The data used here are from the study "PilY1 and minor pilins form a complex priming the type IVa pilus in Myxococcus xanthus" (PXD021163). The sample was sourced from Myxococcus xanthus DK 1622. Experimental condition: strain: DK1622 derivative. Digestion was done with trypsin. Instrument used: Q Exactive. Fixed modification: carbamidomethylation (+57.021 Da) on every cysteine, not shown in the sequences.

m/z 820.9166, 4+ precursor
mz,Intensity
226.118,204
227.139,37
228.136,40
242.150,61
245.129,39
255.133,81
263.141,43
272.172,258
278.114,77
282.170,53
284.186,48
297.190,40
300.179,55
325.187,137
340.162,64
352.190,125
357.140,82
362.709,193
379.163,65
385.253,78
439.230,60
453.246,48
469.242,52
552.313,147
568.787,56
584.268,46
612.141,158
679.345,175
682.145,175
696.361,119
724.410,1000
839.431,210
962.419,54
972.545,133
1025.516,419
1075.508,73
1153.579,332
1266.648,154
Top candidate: GSPQVNLPFPSGDVQTYNIIQWDPNQLPR (confidence 90%)
Modified residues: none
Theoretical neutral mass: 3279.6313 Da
Error: +1.8 ppm
Species: Myxococcus xanthus
Precursor neutral mass: 3279.637 Da
Fragment ions:
m/z 272.172: y2 +PR
m/z 385.253: y3 +L
m/z 724.410: y6 +PNQ
m/z 362.709: y6²⁺
m/z 839.431: y7 +D
m/z 1025.516: y8 +W
m/z 1153.579: y9 +Q
m/z 1266.648: y10 +I
m/z 469.242: b5
m/z 696.361: b7 +NL
m/z 568.787: y9-NH3²⁺
m/z 679.345: b7-NH3
m/z 226.118: int. PQ
m/z 228.136: int. QV
m/z 242.150: int. IQ
m/z 245.129: int. PF
m/z 278.114: int. YN
m/z 325.187: int. PQV
m/z 340.162: int. PNQ
m/z 357.140: int. PSGD
m/z 379.163: int. TYN
m/z 439.230: int. PQVN
m/z 453.246: int. PNQL
m/z 552.313: int. PQVNL
m/z 584.268: int. PSGDVQ